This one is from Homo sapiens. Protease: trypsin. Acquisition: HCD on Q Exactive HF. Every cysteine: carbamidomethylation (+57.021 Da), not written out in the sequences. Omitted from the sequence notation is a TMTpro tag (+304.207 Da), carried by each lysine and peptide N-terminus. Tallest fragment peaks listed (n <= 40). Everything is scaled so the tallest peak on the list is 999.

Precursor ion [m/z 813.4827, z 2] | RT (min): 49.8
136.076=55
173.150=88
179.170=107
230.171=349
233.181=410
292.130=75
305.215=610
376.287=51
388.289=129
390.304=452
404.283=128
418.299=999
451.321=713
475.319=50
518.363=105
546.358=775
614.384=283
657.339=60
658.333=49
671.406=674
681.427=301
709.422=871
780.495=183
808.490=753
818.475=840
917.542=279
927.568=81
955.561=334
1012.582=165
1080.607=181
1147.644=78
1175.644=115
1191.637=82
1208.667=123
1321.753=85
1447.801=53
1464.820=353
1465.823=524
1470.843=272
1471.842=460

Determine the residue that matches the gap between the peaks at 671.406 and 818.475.
For a gap of 147.069, the match is phenylalanine (F), with residue mass 147.068.

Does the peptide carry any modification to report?
No, none to report.

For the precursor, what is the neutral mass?
First m/z − 1.00728, then × 2: 1624.951 Da.

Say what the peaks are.
ion	m/z
imm. Y	136.076
internal QY	292.130
tag ion	305.215
a1+	390.304
b1+	418.299
y1+	451.321
a2+	518.363
b2+	546.358
y2+	614.384
y3+	671.406
a3+	681.427
b3+	709.422
a4+	780.495
b4+	808.490
y4+	818.475
y5+	917.542
a5+	927.568
b5+	955.561
b6+	1012.582
y6+	1080.607
a7+	1147.644
b7+	1175.644
y7-NH3+	1191.637
y7+	1208.667

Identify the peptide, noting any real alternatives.
LQYVFGYK (99%)

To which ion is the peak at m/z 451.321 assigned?
You are looking at y1+ at m/z 451.321, which corresponds to the last residue (K), charge 1+.

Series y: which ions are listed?
y1, y2, y3, y4, y5, y6 and y7.

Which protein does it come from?
Non-structural maintenance of chromosomes element 3 homolog (NSMCE3, Q96MG7), residues 134 to 141.

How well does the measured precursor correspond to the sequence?
The calculated m/z equals 813.4810; accordingly, the error equals +2.1 ppm.